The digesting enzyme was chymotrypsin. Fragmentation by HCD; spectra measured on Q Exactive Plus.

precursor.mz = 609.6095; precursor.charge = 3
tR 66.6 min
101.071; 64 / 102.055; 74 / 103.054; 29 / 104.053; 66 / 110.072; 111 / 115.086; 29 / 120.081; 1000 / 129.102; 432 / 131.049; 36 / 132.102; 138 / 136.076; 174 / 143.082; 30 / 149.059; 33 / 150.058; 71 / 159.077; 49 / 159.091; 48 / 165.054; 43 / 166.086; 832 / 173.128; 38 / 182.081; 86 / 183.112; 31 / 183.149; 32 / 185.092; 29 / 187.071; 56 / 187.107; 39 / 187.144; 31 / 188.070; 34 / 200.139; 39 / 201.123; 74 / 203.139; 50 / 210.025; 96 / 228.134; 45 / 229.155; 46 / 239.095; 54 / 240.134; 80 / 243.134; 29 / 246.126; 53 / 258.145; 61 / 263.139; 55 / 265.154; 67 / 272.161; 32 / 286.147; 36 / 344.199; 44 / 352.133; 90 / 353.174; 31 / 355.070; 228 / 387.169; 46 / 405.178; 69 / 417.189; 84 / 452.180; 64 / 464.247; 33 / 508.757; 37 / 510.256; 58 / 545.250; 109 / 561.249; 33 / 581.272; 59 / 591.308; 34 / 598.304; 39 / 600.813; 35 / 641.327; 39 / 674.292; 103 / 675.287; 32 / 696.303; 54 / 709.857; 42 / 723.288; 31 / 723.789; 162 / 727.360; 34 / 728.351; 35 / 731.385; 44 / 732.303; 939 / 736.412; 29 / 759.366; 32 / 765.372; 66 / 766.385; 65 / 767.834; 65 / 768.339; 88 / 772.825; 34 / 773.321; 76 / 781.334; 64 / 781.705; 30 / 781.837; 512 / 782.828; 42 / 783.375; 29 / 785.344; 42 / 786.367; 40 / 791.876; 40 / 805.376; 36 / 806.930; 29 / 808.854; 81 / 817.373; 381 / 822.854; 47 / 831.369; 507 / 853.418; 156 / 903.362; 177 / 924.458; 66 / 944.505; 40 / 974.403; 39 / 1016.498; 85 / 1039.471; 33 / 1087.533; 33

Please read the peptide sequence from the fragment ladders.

Precursor neutral mass is 1825.807 Da (m/z 609.6095, charge state 3+).

For the y series, read from the C-terminus and start from water plus a proton (19.018):
y1 166.086: +147.068 = F
y2 265.154: +99.068 = V
y ion 766.385: +501.231 = a stretch that the mass alone does not identify
y ion 853.418: +87.033 = S
y ion 924.458: +71.040 = A
y ion 1039.471: +115.013 = D
Remainder from the last y ion to MH+: 787.34 = a stretch that the mass alone does not identify

b-ion ladder, read starting at the N-terminus, from a single proton (1.007):
b2 286.147: +285.140 = tentatively E + R, or V + W, order unknown
b3 417.189: +131.042 = M
b4 545.250: +128.061 = Q
b5 674.292: +129.042 = E
b7 903.362: +229.070 = tentatively D + N, order unknown
b8 974.403: +71.041 = A

Given the precursor mass, the b ion at 674.292 and the y ion at 1039.471 break bonds that are 114.06 apart: N

Sequence with mass gaps: {285.140}MQENDAS{501.231}VF.

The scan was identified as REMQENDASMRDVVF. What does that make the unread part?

285.140 = RE (calculated 285.144)
501.231 = MRDV (calculated 501.237)
Calculated mass 1825.809 Da; observed 1825.807 Da.

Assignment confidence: firm
What each peak is: 120.081 = immonium F; 732.303 = b12^2; 166.086 = y1; 781.837 = b13^2; 831.369 = b14^2; 903.362 = b7; 723.789 = b12-17^2; 853.418 = y7; 545.250 = b4; 674.292 = b5; 417.189 = b3; 773.321 = b13-17^2; 102.055 = immonium E; 265.154 = y2; 924.458 = y8; 104.053 = immonium M; 766.385 = y6; 452.180 = b7^2; 101.071 = immonium Q; 187.071 = int. DA; 159.077 = int. AS; 822.854 = b14-17^2; 974.403 = b8; 286.147 = b2; 772.825 = b13-18^2; 1039.471 = y9; 723.288 = b12-18^2